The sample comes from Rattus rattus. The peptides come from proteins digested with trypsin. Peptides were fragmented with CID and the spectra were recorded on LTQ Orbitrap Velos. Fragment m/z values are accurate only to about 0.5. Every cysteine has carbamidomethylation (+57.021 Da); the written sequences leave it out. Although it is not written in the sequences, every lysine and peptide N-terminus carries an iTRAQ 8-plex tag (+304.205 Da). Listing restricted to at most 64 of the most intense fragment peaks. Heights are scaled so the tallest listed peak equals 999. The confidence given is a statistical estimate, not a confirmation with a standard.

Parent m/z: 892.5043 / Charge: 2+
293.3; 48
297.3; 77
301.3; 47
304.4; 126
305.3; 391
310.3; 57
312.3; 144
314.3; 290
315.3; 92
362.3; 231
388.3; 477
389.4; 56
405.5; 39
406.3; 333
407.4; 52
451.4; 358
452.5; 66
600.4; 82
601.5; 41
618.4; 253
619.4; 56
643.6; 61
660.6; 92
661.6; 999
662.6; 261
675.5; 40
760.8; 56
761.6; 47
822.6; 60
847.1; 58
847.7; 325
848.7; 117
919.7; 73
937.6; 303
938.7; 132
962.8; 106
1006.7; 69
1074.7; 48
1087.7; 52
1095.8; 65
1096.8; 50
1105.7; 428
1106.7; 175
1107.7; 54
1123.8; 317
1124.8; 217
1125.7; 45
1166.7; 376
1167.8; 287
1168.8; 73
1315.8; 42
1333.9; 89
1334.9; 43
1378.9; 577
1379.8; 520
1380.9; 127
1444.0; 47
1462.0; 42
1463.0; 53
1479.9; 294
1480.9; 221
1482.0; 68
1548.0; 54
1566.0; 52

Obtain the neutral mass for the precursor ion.
It is 1782.994 Da, since (m/z − 1.00728) × 2 gives that value.

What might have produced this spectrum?
1) TPDGFDSVPLK | 99%

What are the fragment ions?
b1 = 406.3, b1 iso1 = 407.4, y1 = 451.4, y1 iso1 = 452.5, b3-H2O = 600.4, b3 = 618.4, b3 iso1 = 619.4, y3-H2O = 643.6, y3 = 661.6, y3 iso1 = 662.6, b4 = 675.5, y4 = 760.8, b5 = 822.6, y5 = 847.7, y5 iso1 = 848.7, b6-H2O = 919.7, b6 = 937.6, b6 iso1 = 938.7, y6 = 962.8, b8-H2O = 1105.7, b8-H2O iso1 = 1106.7, b8 = 1123.8, b8 iso1 = 1124.8, y8 = 1166.7, y8 iso1 = 1167.8, b10-H2O = 1315.8, b10 = 1333.9, b10 iso1 = 1334.9, y10 = 1378.9, y10 iso1 = 1379.8

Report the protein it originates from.
Endosome/lysosome-associated apoptosis and autophagy regulator 1 (Elapor1, B2RYC5, Rattus norvegicus), residues 731 to 741.

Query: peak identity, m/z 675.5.
m/z 675.5 = b4; the first 4 residues (TPDG), charge 1+.

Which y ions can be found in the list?
y1, y3, y4, y5, y6, y8 and y10.